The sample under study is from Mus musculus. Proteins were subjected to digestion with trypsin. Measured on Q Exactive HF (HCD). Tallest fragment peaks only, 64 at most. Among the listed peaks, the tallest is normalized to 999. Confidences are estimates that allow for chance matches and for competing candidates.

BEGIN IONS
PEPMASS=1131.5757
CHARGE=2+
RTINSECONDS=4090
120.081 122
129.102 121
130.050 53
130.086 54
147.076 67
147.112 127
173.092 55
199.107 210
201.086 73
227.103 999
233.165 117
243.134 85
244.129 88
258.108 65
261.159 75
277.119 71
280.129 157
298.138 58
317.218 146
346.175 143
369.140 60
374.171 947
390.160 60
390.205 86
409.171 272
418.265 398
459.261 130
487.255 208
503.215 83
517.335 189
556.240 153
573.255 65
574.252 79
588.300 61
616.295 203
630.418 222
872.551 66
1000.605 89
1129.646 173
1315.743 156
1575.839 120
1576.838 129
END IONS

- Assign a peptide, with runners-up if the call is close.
  EAPEFIEMSVEQEILVTGIK [0.90]

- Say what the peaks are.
  147.112 y1+ | 317.218 y3+ | 418.265 y4+ | 517.335 y5+ | 630.418 y6+ | 872.551 y8+ | 1000.605 y9+ | 1129.646 y10+ | 1315.743 y12+ | 1575.839 y14+ | 201.086 b2+ | 298.138 b3+ | 574.252 b5+ | 129.102 y1-H2O+ | 130.086 y1-NH3+ | 280.129 b3-H2O+ | 409.171 b4-H2O+ | 556.240 b5-H2O+ | 173.092 a2+ | 374.171 int. PEF | 487.255 int. PEFI | 616.295 int. PEFIE | 120.081 Imm-F | 1576.838 y14+ isotope

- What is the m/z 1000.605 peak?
  The ion y9+ gives the peak at m/z 1000.605; it corresponds to the last 9 residues (QEILVTGIK), charge 1+.